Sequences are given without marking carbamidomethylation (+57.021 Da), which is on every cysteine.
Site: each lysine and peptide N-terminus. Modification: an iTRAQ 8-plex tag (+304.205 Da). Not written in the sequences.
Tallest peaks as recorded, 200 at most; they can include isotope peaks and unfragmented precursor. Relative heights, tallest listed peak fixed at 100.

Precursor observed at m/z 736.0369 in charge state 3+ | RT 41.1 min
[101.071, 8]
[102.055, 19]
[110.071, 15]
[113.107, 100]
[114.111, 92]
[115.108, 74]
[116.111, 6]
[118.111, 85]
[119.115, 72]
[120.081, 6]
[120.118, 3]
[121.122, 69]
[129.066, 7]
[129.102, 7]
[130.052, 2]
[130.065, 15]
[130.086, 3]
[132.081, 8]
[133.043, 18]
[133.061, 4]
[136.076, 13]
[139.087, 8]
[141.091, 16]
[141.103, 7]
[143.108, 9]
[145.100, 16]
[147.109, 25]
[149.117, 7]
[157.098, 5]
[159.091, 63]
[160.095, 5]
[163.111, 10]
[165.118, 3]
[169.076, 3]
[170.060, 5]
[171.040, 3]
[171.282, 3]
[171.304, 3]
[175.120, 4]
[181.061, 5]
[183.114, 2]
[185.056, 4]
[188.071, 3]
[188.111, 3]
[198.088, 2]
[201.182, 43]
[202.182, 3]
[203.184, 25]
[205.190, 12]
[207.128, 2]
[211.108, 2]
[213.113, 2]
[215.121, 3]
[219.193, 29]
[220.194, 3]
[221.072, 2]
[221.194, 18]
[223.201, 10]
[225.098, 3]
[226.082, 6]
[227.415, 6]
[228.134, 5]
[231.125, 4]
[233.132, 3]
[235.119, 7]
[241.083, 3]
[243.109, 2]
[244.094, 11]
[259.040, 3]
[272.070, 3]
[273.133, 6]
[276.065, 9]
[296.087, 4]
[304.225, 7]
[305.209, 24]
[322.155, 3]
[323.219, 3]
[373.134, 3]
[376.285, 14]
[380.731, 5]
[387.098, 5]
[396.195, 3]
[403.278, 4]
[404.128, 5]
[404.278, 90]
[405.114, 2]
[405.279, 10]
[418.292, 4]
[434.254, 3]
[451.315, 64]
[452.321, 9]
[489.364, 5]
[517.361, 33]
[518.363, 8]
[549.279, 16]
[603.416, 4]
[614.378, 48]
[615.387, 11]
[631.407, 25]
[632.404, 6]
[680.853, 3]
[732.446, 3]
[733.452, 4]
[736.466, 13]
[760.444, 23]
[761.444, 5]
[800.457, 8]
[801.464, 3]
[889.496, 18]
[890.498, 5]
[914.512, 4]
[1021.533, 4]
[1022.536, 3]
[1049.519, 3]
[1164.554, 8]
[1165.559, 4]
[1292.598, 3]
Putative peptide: VLNEECDQNWYK 99%
Chemical formula: C83[13C]14H148N24[15N]2O30S | Monoisotopic mass: 2205.0986 Da | Error: -4.4 ppm | Intensity explained: 68% | Cleavages seen: 11 of 11 | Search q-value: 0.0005 | Order taken from the database: none
Marked peaks:
ion	m/z
y1	451.315
y2	614.378
y3	800.457
y4	914.512
b1	404.278
b2	517.361
b3	631.407
b4	760.444
b5	889.496
b6	1049.519
b7	1164.554
b8	1292.598
a1	376.285
a2	489.364
a3	603.416
int. NE-H2O	226.082
int. LN	228.134
int. QN	243.109
int. NE	244.094
int. CD	276.065
int. NEE	373.134
immonium Q	101.071
immonium E	102.055
immonium C(cam)	133.043
immonium Y	136.076
immonium W	159.091
cleaved tag	305.209
tag reporter	113.107
tag reporter	114.111
tag reporter	115.108
tag reporter	116.111
tag reporter	118.111
tag reporter	119.115
tag reporter	120.118
tag reporter	121.122
immonium W M+1	160.095
b1 M+1	405.279
y1 M+1	452.321
b2 M+1	518.363
y2 M+1	615.387
b4 M+1	761.444
y3 M+1	801.464
b5 M+1	890.498
b7 M+1	1165.559

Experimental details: Sample species: Capra hircus. Experimental condition: strain: Anhui white goat; material: ovary; itraq mix: prepubertal and pubertal ovaries. The enzyme used for digestion was trypsin. Data acquired on Q Exactive HF.